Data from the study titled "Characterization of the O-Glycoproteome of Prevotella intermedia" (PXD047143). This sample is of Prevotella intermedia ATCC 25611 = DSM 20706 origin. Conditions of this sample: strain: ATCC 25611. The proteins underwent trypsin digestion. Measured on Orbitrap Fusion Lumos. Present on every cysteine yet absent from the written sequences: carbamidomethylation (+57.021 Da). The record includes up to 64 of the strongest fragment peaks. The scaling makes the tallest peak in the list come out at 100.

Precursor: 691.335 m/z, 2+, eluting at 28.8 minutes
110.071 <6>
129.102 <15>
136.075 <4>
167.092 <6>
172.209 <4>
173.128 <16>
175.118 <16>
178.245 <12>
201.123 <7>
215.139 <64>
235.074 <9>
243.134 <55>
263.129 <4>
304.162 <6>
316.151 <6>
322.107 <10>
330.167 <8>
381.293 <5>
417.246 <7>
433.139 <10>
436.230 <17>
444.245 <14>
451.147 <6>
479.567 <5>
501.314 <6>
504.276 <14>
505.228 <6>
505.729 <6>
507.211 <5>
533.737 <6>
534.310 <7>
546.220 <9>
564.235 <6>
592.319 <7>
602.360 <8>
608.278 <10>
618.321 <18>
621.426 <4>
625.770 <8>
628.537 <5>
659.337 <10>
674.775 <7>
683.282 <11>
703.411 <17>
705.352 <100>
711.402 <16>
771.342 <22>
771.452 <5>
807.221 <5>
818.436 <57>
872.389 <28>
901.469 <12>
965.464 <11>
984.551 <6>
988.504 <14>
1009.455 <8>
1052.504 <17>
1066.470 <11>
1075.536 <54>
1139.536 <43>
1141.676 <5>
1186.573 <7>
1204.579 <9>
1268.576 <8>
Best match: IESSM(ox)ISNSIER [0.99]
PTMs: oxidation on M5; Elemental formula: C55H96N16O23S; Theoretical neutral mass: 1380.6555 Da; Protein match: Protein translocase subunit SecA (secA, A0A0T7APW0); Species: Prevotella intermedia
Peak annotations:
110.071 <6> [unassigned]
129.102 <15> [unassigned]
136.075 <4> [unassigned]
167.092 <6> [unassigned]
172.209 <4> [unassigned]
173.128 <16> [IS-CO internal]
175.118 <16> [y1+]
178.245 <12> [unassigned]
201.123 <7> [IS internal]
215.139 <64> [a2+]
235.074 <9> [SM(ox) internal]
243.134 <55> [b2+]
263.129 <4> [unassigned]
304.162 <6> [y2+]
316.151 <6> [unassigned]
322.107 <10> [SSM(ox) internal]
330.167 <8> [b3+]
381.293 <5> [unassigned]
417.246 <7> [y3+]
433.139 <10> [unassigned]
436.230 <17> [unassigned]
444.245 <14> [unassigned]
451.147 <6> [ESSM(ox) internal]
479.567 <5> [unassigned]
501.314 <6> [unassigned]
504.276 <14> [y4+]
505.228 <6> [unassigned]
505.729 <6> [unassigned]
507.211 <5> [unassigned]
533.737 <6> [unassigned]
534.310 <7> [unassigned]
546.220 <9> [b5-H2O+]
564.235 <6> [b5+]
592.319 <7> [unassigned]
602.360 <8> [unassigned]
608.278 <10> [unassigned]
618.321 <18> [y5+]
621.426 <4> [unassigned]
625.770 <8> [unassigned]
628.537 <5> [unassigned]
659.337 <10> [p-CH4SO++]
674.775 <7> [unassigned]
683.282 <11> [unassigned]
703.411 <17> [unassigned]
705.352 <100> [y6+]
711.402 <16> [unassigned]
771.342 <22> [unassigned]
771.452 <5> [unassigned]
807.221 <5> [unassigned]
818.436 <57> [y7+]
872.389 <28> [unassigned]
901.469 <12> [y8-CH4SO+]
965.464 <11> [y8+]
984.551 <6> [unassigned]
988.504 <14> [y9-CH4SO+]
1009.455 <8> [unassigned]
1052.504 <17> [y9+]
1066.470 <11> [unassigned]
1075.536 <54> [y10-CH4SO+]
1139.536 <43> [y10+]
1141.676 <5> [unassigned]
1186.573 <7> [unassigned]
1204.579 <9> [y11-CH4SO+]
1268.576 <8> [y11+]